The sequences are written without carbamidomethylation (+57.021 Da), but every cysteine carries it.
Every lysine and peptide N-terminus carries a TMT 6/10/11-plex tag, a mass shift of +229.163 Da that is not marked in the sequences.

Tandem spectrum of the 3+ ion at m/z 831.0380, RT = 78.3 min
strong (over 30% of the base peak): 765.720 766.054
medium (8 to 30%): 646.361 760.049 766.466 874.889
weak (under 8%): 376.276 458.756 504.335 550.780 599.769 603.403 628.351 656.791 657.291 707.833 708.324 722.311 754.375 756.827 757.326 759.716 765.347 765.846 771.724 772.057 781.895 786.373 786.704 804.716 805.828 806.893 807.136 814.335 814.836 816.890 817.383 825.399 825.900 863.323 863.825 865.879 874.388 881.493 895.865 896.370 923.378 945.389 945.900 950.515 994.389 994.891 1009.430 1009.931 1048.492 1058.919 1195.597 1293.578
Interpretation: TISDNRS(+79.97)DNMS(+79.97)DYVQK - 0.99
Modified residues: phosphorylation on S7 and phosphorylation on S11
Calculated monoisotopic mass: 2490.0905 Da
Precursor error: +0.7 ppm
Bonds covered: 10 of 15
Protein match: Uncharacterized protein (PF3D7_1238500, Q8I538)
Species: Plasmodium falciparum
Neutral mass: 2490.092 Da
Order not fixed by the main ion series: T1-D4, N5-R6, S7-D8
Assigned peaks:
y1 +K 376.276
y2 +Q 504.335
y3 +V 603.403
y4 +Y 766.466
y5 +D 881.493
y6 +S(+79.97) 1048.492
y8 +NM 1293.578
y12 2+ 923.378
b4 646.361
b6 2+ +NR 458.756
b8 2+ +S(+79.97)D 599.769
b9 2+ +N 656.791
b10 2+ +M 722.311
b12 2+ +S(+79.97)D 863.323
b14 2+ +YV 994.389
y6-H3PO4 950.515
y8-H3PO4 1195.597
y12-H3PO4 2+ 874.388
b4-H2O 628.351
b8-H3PO4 2+ 550.780
b11-H3PO4 2+ 756.827
b12-H3PO4 2+ 814.335
b13-H3PO4 2+ 895.865
b15-H3PO4 2+ 1009.430
b9 2+ isotope 657.291
b11-H3PO4 2+ isotope 757.326
b12-H3PO4 2+ isotope 814.836
b12 2+ isotope 863.825
y12-H3PO4 2+ isotope 874.889
b13-H3PO4 2+ isotope 896.370
b14 2+ isotope 994.891
b15-H3PO4 2+ isotope 1009.931

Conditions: Organism(s): Plasmodium falciparum 3D7. Sample details: strain: 3D7 DiCre PP7-HA:loxP; material: schizonts (saponin-lysed parasite pellet); medium: RPMI 1640 with Albumax II in human erythrocytes; extract: SMOAC phosphopeptide enrichment, basic reversed-phase fractionation; tmt channels: vehicle (DMSO) vs rapamycin-induced PP7 disruption, 5 each; fraction: fraction 4. Protease: trypsin. The instrument was Orbitrap Eclipse, and the fragmentation method was CID.